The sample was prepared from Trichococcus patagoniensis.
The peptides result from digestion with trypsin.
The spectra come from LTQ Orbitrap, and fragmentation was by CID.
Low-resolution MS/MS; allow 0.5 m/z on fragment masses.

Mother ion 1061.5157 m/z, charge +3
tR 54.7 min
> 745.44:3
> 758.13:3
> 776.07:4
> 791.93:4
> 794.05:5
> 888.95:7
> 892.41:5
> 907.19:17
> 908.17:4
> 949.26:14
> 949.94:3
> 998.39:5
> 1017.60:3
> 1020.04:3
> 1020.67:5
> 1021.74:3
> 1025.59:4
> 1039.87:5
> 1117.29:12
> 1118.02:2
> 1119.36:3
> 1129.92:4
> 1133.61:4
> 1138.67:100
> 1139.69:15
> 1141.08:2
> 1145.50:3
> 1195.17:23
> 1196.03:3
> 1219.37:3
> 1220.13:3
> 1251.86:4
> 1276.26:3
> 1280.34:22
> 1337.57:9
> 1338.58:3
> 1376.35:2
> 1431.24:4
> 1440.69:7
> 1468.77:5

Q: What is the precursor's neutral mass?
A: 3181.525 Da, found by subtracting 1.00728 from the m/z and multiplying the difference by 3.

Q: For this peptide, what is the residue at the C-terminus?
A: The residue is arginine (R).

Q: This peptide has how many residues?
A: 29 residues long.

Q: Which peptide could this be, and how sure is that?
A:
1. DMDFDGLIPALSTGKIDM[+15.9949]IIAGM[+15.9949]NPTEER (0.99)

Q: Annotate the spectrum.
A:
  745.44 y6+
  892.41 y7+
  907.19 b8+
  908.17 b8+ isotope
  949.26 y8+
  1025.59 b19++
  1117.29 b21++
  1133.61 y10+
  1138.67 y21++
  1195.17 y22++
  1251.86 y23++
  1280.34 y24++
  1337.57 y25++
  1468.77 y27++